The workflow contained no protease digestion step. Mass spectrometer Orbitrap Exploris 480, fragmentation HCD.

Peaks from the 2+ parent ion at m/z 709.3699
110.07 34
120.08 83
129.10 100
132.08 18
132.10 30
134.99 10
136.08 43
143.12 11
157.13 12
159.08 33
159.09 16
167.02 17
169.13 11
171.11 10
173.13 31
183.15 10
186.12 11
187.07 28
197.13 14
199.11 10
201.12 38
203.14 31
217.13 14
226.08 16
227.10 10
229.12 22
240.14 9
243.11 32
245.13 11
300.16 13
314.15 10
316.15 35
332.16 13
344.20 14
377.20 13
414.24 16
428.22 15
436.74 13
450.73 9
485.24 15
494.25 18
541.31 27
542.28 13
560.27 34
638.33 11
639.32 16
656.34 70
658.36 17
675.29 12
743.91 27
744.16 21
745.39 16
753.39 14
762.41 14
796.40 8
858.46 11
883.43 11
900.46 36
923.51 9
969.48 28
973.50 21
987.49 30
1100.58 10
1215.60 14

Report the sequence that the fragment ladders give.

The 2+ precursor at m/z 709.3699 corresponds to a neutral mass of 1416.725 Da.

Series: y; read from: C-terminus; start: water plus a proton (19.018):
y1 132.10: +113.08 = L/I
y2 203.14: +71.04 = A
y(n) 762.41: +559.27 = unidentified residues
Step from the last y ion to MH+: 655.32 = unidentified residues

Starting from a proton (1.007), the b series reads from the N-terminus:
b2 243.11: +242.10 = a gap that could be N + Q
b4 428.22: +185.11 = a gap that could be G + K
b5 541.31: +113.09 = L/I
b6 656.34: +115.03 = D
b7 753.39: +97.05 = P
b8 900.46: +147.07 = F
b9 987.49: +87.03 = S
b10 1100.58: +113.09 = L/I
b11 1215.60: +115.02 = D
MH+ - H2O - last b ion: 184.12 = a gap that could be A + L/I

These steps get as far as [242.10][185.11]LDPFSLDAL, leaving the gaps open. Leu and Ile weigh the same, so both are written L.

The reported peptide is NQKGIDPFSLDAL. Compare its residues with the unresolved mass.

242.10 = NQ (calculated 242.102)
185.11 = KG (calculated 185.116)
The whole peptide comes to 1416.725 Da, against 1416.725 measured.

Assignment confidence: 99%
Identified fragments: 120.08 -> immonium F; 132.10 -> y1; 143.12 -> GI-CO internal; 159.08 -> DA-CO internal; 171.11 -> GI internal; 173.13 -> SL-CO internal; 186.12 -> KG internal; 187.07 -> DA internal; 201.12 -> SL internal; 203.14 -> y2; 217.13 -> PF-CO internal; 226.08 -> b2-NH3; 229.12 -> ID internal; 243.11 -> b2; 245.13 -> PF internal; 300.16 -> y3-H2O; 314.15 -> PFS-H2O internal; 316.15 -> SLD internal; 332.16 -> PFS internal; 377.20 -> b7++; 414.24 -> KGID internal; 428.22 -> b4; 450.73 -> b8++; 485.24 -> b9-H2O++; 494.25 -> b9++; 541.31 -> b5; 542.28 -> b10-NH3++; 560.27 -> PFSLD internal; 638.33 -> b6-H2O; 639.32 -> b6-NH3; 656.34 -> b6; 753.39 -> b7; 762.41 -> y7; 883.43 -> b8-NH3; 900.46 -> b8; 969.48 -> b9-H2O; 987.49 -> b9; 1100.58 -> b10; 1215.60 -> b11